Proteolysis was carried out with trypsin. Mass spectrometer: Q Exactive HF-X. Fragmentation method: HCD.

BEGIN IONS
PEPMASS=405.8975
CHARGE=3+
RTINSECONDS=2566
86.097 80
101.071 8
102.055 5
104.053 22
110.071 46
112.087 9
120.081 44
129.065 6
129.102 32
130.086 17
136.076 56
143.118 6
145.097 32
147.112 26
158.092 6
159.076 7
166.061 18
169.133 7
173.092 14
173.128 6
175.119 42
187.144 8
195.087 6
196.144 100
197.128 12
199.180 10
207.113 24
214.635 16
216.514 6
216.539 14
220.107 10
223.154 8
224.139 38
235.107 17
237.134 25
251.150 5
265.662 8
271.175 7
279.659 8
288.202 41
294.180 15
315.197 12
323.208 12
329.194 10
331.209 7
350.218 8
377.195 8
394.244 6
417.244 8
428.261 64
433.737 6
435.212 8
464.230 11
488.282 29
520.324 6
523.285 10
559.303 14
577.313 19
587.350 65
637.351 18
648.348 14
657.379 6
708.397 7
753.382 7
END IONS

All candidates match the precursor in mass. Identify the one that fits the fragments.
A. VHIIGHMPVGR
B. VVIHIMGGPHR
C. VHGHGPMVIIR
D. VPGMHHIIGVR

A fits best. A count of matched b and y ions gives 13 for A, 1 for B, 3 for C and 3 for D.

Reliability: 99%
Peaks accounted for: immonium L/I = 86.097, immonium M = 104.053, immonium H = 110.071, immonium R-NH3 = 112.087, y1-NH3 = 158.092, y1 = 175.119, y4^2 = 214.635, b2 = 237.134, b6^2 = 329.194, y3 = 331.209, b3 = 350.218, y7^2 = 377.195, y4 = 428.261, y8^2 = 433.737, b5 = 520.324, y5 = 559.303, b6 = 657.379, y7 = 753.382